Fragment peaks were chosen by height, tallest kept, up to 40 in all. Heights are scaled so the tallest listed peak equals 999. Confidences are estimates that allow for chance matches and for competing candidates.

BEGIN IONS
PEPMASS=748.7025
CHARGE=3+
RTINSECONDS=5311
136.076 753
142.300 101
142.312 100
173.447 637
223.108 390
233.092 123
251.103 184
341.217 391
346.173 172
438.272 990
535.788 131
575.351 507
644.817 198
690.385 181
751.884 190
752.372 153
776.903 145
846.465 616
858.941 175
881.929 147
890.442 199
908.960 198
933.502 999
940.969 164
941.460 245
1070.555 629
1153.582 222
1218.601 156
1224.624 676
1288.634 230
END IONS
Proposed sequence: YSLTYNTIAM[Oxidation]HSGVDTSVLR
Conf.: 0.99
Next best: n/a
Modifications: oxidation on M10 | Elemental formula: C97H154N26O33S | Calculated mass: 2243.0892 Da | Precursor error: -1.6 ppm | Cleavages seen: 10 of 19 | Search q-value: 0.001 | Source protein: Sestrin-2 (SESN2, P58004) | Measured neutral mass: 2243.086 Da
Peak identities: Y immonium = 136.08; a2 = 223.11; b2-H2O = 233.09; b2 = 251.10; b3-H2O = 346.17; y10²⁺ = 535.79; y5 = 575.35; y12²⁺ = 644.82; y6 = 690.39; y14²⁺ = 751.88; y8 = 846.47; y16-NH3²⁺ = 881.93; y16²⁺ = 890.44; y17-CH4SO²⁺ = 908.96; y9 = 933.50; y17²⁺ = 940.97; y10 = 1070.56; y12 = 1288.63

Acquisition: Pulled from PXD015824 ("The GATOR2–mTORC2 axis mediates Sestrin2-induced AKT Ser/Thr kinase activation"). Sampled organism(s): Homo sapiens. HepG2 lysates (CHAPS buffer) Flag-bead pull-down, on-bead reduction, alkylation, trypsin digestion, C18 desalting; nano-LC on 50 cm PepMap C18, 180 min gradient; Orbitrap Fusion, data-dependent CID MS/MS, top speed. Sample conditions: strain: HepG2; material: cell lysate; extract: anti-Flag pull-down; time: 24 h after adenovirus. Digested with trypsin. Fragmentation was carried out by HCD, with Orbitrap Fusion as the instrument.